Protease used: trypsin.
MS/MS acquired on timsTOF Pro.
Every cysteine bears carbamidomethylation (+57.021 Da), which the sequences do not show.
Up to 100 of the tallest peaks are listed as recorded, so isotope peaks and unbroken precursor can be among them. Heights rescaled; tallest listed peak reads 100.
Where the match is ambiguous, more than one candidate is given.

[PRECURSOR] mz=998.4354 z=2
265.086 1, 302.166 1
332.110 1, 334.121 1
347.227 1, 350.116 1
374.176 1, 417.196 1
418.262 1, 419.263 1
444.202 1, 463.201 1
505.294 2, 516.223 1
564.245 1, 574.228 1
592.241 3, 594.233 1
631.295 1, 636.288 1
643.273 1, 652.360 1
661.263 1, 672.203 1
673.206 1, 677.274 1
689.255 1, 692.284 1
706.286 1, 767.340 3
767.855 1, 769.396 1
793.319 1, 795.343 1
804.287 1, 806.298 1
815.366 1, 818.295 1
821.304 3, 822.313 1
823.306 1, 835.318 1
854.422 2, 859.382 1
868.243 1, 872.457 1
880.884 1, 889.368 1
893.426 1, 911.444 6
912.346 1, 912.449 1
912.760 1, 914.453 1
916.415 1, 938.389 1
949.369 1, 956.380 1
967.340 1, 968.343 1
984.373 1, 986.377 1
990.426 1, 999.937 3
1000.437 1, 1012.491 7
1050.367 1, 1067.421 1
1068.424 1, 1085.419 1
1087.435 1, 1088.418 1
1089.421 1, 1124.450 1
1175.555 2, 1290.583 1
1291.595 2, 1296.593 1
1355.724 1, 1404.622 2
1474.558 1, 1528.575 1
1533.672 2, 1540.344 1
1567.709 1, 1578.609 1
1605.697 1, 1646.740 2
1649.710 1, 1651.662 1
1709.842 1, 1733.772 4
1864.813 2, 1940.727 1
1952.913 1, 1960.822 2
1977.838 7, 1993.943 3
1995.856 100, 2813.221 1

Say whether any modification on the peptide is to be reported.
The answer is no.

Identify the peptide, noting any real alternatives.
MMSIENDYTGSDFSASLK (very high)

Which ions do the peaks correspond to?
b3-H2O (332.11); y3 (347.23); b3 (350.12); y4 (418.26); y4 isotope (419.26); b4 (463.20); y5 (505.29); a5 (564.25); b5-H2O (574.23); b5 (592.24); y6 (652.36); b6-NH3 (689.26); b6 (706.29); y14++ (767.34); a7 (793.32); b7-NH3 (804.29); y15-NH3++ (815.37); b7 (821.30); b7 isotope (822.31); y8 (854.42); y9-H2O (893.43); y9 (911.44); y9 isotope (912.45); a8 (956.38); b8-NH3 (967.34); b8-NH3 isotope (968.34); b8 (984.37); y10 (1012.49); b9-H2O (1067.42); b9-H2O isotope (1068.42); b9 (1085.42); b10-H2O (1124.45); y11 (1175.56); y12 (1290.58); y13 (1404.62); b13-NH3 (1474.56); y14 (1533.67); b14 (1578.61); y15 (1646.74); y16 (1733.77); y17 (1864.81); prec (1995.86)

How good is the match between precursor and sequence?
By calculation the m/z is 998.4373, which means an error of -2.0 ppm.

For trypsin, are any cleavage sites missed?
There are none.

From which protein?
Mitochondrial import receptor subunit TOM40 (PDIGIT_LOCUS5689, A0A9W4XPI5), residues 155 to 172.

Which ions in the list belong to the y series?
y3, y4, y5, y6, y8, y9, y10, y11, y12, y13, y14, y15, y16 and y17.